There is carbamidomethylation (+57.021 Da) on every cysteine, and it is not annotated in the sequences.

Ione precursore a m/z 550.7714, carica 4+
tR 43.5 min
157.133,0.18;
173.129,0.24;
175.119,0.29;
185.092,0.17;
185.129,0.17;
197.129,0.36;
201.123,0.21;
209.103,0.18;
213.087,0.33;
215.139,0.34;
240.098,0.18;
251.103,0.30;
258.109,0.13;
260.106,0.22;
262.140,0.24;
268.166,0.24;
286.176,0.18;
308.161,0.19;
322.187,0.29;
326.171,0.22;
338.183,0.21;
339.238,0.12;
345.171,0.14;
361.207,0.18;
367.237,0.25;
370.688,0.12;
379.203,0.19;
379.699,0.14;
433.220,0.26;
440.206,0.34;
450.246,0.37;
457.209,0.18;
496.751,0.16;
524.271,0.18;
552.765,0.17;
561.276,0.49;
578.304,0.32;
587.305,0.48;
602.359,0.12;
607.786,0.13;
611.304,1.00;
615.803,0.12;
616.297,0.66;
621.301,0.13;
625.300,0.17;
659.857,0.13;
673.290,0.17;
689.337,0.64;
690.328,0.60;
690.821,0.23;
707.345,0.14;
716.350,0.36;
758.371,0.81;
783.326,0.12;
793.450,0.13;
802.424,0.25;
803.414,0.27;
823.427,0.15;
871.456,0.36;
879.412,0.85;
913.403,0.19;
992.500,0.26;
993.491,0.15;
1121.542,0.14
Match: ELAHQQIMQQ[Deamidated]IYEHQFR
Est. probability: 85%
Not ruled out: ELAHQQIMQ[Deamidated]QIYEHQFR 10%
The fragments leave the site open.
Chemical formula: C97H146N28O29S | Theoretical neutral mass: 2199.0531 Da | Precursor error: +1.5 ppm | Intensity explained: 52% | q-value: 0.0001 | Residues the ladder does not order: E1-Q6
Fragment ions for the leading candidate: y1 at 175.12, y2 at 322.19, y3 at 450.25, y4 at 587.31, y5 at 716.35, y6 at 879.41, y6++ at 440.21, y7 at 992.50, y7++ at 496.75, y8 at 1121.54, y8++ at 561.28, y9++ at 625.30, y10++ at 690.82, b6 at 707.35, y8-NH3++ at 552.77, y9-H2O++ at 616.30, b4-H2O at 433.22, b6-H2O at 689.34, b6-NH3 at 690.33, b6-H2O++ at 345.17, b7-H2O at 802.42, b7-NH3 at 803.41, a2 at 215.14, a3 at 286.18, LA-CO internal at 157.13, LA internal at 185.13, AH internal at 209.10, QQ[Deamidated] internal at 258.11, MQ internal at 260.11

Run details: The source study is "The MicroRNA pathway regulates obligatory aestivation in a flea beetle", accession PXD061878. Sample origin: Psylliodes chrysocephalus. Recorded for this sample: material: whole body, adult females (pool of 4). Digestion of the proteins employed trypsin. Recorded with HCD fragmentation (instrument: Q Exactive).